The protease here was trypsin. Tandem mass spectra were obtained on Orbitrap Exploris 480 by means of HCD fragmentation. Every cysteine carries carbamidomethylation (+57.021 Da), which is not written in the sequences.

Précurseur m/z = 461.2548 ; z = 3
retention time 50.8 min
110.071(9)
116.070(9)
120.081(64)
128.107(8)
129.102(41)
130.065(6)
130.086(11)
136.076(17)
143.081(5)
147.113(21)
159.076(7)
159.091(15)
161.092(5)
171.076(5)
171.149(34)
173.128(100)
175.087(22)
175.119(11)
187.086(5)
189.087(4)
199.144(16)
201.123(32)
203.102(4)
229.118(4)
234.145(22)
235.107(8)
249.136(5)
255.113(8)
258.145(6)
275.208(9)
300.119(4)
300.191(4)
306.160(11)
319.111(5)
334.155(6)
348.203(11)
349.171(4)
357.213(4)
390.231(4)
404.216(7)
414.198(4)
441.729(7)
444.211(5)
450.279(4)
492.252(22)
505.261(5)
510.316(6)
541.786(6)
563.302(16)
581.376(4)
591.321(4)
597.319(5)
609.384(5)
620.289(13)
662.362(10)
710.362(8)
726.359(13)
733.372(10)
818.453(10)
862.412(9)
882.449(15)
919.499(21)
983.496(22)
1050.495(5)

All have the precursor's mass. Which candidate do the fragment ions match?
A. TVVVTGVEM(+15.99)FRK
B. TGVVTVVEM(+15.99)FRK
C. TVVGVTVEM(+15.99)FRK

The answer is A. b and y ions with a match: 12 for A, 7 for B and 9 for C.

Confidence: high
Fragment ions: 120.081 [F immonium], 129.102 [y1-H2O+], 130.086 [y1-NH3+], 147.113 [y1+], 159.076 [internal TG], 171.149 [internal VV-CO], 173.128 [a2+], 199.144 [internal VV], 201.123 [b2+], 229.118 [internal VE], 258.145 [internal VTG], 300.191 [b3+], 357.213 [internal VVTG], 404.216 [y6-H2O++], 441.729 [y7++], 450.279 [y3+], 492.252 [y8++], 541.786 [y9++], 591.321 [y10++], 597.319 [y4+], 662.362 [y5-CH4SO+], 726.359 [y5+], 818.453 [y7-CH4SO+], 882.449 [y7+], 919.499 [y8-CH4SO+], 983.496 [y8+]